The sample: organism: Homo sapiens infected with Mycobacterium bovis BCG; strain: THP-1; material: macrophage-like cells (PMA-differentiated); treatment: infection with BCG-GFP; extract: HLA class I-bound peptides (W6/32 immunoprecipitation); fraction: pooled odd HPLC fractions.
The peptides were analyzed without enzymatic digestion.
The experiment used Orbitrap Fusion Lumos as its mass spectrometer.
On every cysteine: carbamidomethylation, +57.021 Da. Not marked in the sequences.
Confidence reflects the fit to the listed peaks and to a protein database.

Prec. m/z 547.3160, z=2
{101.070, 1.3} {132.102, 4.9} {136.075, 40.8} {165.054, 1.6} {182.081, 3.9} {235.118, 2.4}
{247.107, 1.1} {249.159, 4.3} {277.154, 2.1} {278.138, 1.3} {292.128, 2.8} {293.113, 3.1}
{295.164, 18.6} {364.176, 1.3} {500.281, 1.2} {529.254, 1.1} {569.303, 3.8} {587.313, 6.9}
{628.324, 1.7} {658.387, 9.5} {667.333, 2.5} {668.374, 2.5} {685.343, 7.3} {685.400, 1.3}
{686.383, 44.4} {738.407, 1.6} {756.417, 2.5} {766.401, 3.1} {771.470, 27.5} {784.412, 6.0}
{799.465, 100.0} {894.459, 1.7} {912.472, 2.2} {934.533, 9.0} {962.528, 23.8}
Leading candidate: RLTESVLYL (very strong)
Chemical formula: C50H84N12O15 | Matched intensity: 84% | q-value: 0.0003 | Protein match: ATP-binding cassette sub-family C member 6 (ABCC6, O95255) | Residues: 419-427 | Measured neutral mass: 1092.617 Da | Order not fixed by the main ion series: R1-E4
Peak labels: y1 132.102, immonium Y 136.075, y2-H2O 277.154, y2 295.164, b4 500.281, b5-H2O 569.303, b5 587.313, a6 658.387, b6-H2O 668.374, b6 686.383, a7 771.470, b7 799.465, a8 934.533, b8 962.528